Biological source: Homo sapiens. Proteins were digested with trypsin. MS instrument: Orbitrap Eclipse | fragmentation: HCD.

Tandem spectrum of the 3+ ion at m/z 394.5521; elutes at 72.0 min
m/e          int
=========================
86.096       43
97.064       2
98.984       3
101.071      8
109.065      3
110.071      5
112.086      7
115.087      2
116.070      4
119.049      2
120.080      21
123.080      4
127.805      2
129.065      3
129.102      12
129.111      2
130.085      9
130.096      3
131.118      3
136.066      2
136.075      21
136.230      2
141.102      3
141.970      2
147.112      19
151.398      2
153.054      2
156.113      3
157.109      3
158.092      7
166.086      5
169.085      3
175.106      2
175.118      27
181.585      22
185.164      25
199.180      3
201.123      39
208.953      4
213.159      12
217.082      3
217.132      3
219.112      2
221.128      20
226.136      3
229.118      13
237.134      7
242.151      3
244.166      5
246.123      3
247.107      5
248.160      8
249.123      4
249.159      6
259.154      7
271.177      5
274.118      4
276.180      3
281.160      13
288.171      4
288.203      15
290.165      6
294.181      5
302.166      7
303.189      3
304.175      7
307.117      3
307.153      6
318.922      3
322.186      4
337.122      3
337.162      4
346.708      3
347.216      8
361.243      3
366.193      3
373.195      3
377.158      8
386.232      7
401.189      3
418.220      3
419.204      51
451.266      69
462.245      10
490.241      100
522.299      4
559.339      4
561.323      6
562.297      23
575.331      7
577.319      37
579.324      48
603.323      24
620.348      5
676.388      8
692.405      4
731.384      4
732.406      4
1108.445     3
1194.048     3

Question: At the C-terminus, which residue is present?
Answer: Arginine (R).

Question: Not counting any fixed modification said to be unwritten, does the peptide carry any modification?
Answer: Yes. Present: deamidation on N3.

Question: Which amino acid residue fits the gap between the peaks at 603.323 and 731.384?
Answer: A difference of 128.061 is observed; it matches glutamine (Q), residue mass 128.059.

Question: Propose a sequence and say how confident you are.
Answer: RFN(deam)ALQYLR 99%

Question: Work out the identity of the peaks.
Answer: 86.096 immonium L/I; 101.071 immonium Q; 112.086 immonium R-NH3; 120.080 immonium F; 129.111 a1; 136.075 immonium Y; 157.109 y1-H2O; 158.092 y1-NH3; 175.118 y1; 226.136 y3++; 242.151 internal LQ; 271.177 y2-NH3; 276.180 a2; 288.203 y2; 290.165 y4++; 302.166 b5++; 304.175 b2; 346.708 y5++; 366.193 b6++; 401.189 b3-H2O; 419.204 b3; 451.266 y3; 462.245 a4; 490.241 b4; 562.297 y4-NH3; 575.331 a5; 579.324 y4; 603.323 b5; 692.405 y5; 731.384 b6